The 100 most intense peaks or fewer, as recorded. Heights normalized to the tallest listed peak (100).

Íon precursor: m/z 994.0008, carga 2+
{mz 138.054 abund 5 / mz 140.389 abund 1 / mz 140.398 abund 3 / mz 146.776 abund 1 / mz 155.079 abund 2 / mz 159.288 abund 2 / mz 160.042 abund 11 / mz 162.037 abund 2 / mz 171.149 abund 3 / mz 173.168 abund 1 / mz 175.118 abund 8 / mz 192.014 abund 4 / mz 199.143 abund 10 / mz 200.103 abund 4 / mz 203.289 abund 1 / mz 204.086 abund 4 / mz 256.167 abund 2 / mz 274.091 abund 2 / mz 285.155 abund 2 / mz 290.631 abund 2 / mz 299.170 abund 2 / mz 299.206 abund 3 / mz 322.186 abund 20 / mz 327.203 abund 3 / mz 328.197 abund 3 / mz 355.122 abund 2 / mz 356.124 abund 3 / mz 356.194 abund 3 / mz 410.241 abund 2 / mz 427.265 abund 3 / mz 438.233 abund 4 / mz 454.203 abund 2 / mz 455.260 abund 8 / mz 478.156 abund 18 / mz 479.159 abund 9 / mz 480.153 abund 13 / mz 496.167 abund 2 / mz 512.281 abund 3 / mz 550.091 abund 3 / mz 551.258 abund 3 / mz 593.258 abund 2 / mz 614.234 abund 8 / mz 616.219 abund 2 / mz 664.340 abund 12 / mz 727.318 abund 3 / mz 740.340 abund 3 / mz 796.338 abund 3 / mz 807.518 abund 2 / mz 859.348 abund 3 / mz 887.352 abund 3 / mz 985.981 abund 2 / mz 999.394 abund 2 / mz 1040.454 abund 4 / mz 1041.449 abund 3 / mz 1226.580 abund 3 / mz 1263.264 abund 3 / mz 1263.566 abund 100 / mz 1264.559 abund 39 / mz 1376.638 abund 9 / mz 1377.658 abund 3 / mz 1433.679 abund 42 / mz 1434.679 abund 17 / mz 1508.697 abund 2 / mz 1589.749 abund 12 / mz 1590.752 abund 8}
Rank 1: VVAQGVGIPED[-18.0106]SIFTMADR - 0.30 or VVAQGVGIPE[-18.0106]DSIFTMADR - 0.05
Too few site-determining ions to place the modification firmly.
Neutral mass: 1985.987 Da
Labelled peaks (top candidate): 175.118 y1+, 740.340 y6+, 1263.566 y11+, 1376.638 y12+, 1433.679 y13+, 1589.749 y15+, 199.143 b2+, 455.260 b5+, 438.233 b5-NH3+, 171.149 a2+, 427.265 a5+, 200.103 int AQ, 285.155 int QGV, 299.170 int VAQ, 327.203 int GVGI, 356.194 int VAQG, 1264.559 y11+ isotope, 1434.679 y13+ isotope, 1590.752 y15+ isotope

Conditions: This one is from Homo sapiens. The sample: material: urine; time: within 72 hours of birth; extract: MStern Blotting tryptic digest. The sample was digested using trypsin. Data were collected with HCD fragmentation on Q Exactive.